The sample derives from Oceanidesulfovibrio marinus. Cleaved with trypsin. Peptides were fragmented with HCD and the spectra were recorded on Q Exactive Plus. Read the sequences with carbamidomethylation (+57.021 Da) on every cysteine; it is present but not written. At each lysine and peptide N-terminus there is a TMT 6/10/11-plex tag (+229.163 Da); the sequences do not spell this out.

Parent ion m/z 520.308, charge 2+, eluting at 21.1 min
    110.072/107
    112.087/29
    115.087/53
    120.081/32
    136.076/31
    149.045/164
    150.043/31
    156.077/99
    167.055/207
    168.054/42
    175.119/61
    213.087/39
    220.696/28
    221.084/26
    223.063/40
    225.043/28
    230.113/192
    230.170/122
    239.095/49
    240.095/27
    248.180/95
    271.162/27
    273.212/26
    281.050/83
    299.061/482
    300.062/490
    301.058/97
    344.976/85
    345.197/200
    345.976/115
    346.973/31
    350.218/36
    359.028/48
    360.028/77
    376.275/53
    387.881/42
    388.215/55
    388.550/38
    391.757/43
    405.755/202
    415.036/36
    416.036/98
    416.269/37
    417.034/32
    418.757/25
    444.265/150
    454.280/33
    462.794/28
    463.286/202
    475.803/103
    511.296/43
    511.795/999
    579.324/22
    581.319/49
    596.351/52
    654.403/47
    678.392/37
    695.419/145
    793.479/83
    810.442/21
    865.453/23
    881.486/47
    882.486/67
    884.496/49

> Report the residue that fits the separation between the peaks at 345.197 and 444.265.
With a residue mass of 99.068, valine (V) matches the gap of 99.068.

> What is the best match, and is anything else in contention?
1) DVPLRPN 95%

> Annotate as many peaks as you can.
112.087 [imm(R-17)]; 213.087 [y2-17]; 230.113 [y2]; 230.170 [whole tag]; 345.197 [b1]; 405.755 [b5^2]; 416.269 [a2]; 444.265 [b2]; 454.280 [b6^2]; 511.795 [parent-17^2]; 579.324 [y5-17]; 596.351 [y5]; 654.403 [b4]; 678.392 [y6-17]; 695.419 [y6]; 793.479 [b5-17]

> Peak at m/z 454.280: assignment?
The signal at m/z 454.280 is annotated b6^2: the first 6 residues (DVPLRP), charge 2+.